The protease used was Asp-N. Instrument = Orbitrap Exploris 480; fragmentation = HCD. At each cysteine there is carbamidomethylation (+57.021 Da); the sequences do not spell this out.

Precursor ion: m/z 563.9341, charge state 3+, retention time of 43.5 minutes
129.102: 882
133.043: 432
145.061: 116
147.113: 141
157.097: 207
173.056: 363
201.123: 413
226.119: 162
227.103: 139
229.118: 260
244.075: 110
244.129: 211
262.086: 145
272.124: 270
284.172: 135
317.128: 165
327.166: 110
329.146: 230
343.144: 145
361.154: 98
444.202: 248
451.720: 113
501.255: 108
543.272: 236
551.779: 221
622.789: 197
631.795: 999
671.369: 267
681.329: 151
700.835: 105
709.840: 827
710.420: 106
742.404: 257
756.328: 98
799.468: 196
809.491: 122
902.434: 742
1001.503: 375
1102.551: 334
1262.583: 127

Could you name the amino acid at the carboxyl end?
K (lysine).

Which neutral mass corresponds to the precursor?
The calculation (m/z − 1.00728) × 3 returns 1688.780 Da.

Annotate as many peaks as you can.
[(129.10, "y1-H2O"), (133.04, "imm C(cam)"), (145.06, "a2"), (147.11, "y1"), (157.10, "internal GV"), (173.06, "b2"), (201.12, "internal TV"), (244.08, "internal CT-H2O"), (244.13, "a3"), (262.09, "internal CT"), (272.12, "b3"), (284.17, "y2"), (317.13, "internal GVC"), (329.15, "b4"), (343.14, "internal VCT-H2O"), (361.15, "internal VCT"), (444.20, "y3"), (451.72, "y7(2+)"), (501.26, "y8(2+)"), (543.27, "y4"), (551.78, "y9(2+)"), (622.79, "y10-H2O(2+)"), (631.80, "y10(2+)"), (671.37, "y5"), (681.33, "y11(2+)"), (700.84, "y12-H2O(2+)"), (709.84, "y12(2+)"), (742.40, "y6"), (902.43, "y7"), (1001.50, "y8"), (1102.55, "y9"), (1262.58, "y10")]

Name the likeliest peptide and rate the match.
DGVGVCTVCAKVCHK 99%

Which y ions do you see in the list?
y1, y2, y3, y4, y5, y6, y7, y8, y9, y10, y11 and y12.

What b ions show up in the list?
b2, b3 and b4.

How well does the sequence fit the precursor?
From the calculated m/z, 563.9338, an error of +0.5 ppm follows.

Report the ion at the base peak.
Peak at m/z 631.795, assigned y10(2+): the last 10 residues (CTVCAKVCHK), charge 2+.